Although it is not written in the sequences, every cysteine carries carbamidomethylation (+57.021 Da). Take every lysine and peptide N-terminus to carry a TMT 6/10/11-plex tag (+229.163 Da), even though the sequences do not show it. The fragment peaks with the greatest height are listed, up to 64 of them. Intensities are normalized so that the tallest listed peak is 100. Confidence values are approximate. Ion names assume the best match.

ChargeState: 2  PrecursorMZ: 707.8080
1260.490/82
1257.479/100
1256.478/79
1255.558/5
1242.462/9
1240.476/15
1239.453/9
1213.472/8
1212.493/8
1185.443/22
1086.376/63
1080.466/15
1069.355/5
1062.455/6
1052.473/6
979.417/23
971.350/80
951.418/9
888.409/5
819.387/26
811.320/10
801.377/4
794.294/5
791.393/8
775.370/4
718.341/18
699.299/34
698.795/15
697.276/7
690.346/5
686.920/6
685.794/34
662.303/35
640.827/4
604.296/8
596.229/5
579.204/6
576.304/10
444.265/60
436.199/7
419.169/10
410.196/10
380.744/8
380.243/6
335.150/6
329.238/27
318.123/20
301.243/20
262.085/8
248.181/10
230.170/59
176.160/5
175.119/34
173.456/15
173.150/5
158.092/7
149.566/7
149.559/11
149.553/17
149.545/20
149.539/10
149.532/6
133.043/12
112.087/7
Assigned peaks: 112.087 -> Imm-R-NH3; 133.043 -> Imm-C(cam); 158.092 -> y1-NH3; 175.119 -> y1; 230.170 -> tag ion; 262.085 -> int. TC; 301.243 -> a1; 318.123 -> y2-NH3; 329.238 -> b1; 335.150 -> y2; 419.169 -> y3-NH3; 436.199 -> y3; 444.265 -> b2; 576.304 -> a3; 579.204 -> y4-NH3; 596.229 -> y4; 604.296 -> b3; 690.346 -> a4; 697.276 -> y5; 698.795 -> prec-H2O 2+; 699.299 -> prec-NH3 2+; 718.341 -> b4; 791.393 -> a5; 794.294 -> y6-NH3; 801.377 -> b5-H2O; 811.320 -> y6; 819.387 -> b5; 951.418 -> a6; 971.350 -> y7; 979.417 -> b6; 1052.473 -> a7; 1062.455 -> b7-H2O; 1069.355 -> y8-NH3; 1080.466 -> b7; 1086.376 -> y8
Putative peptide: VDCNTCTCR, near certain, 99%
Calculated monoisotopic mass: 1413.6002 Da
Mass error: +0.9 ppm
Share of listed intensity explained: 54%
Protein: Mucin-5B (MUC5B, Q9HC84)
Location: 872-880
Residues the ladder does not order: none

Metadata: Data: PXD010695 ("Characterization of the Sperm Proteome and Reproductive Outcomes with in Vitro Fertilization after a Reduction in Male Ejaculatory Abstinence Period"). The sample derives from Homo sapiens. The sample: material: sperm from semen; clinical group: normal. The peptides come from proteins digested with trypsin. The measurements used Orbitrap Fusion as the mass spectrometer and HCD for fragmentation.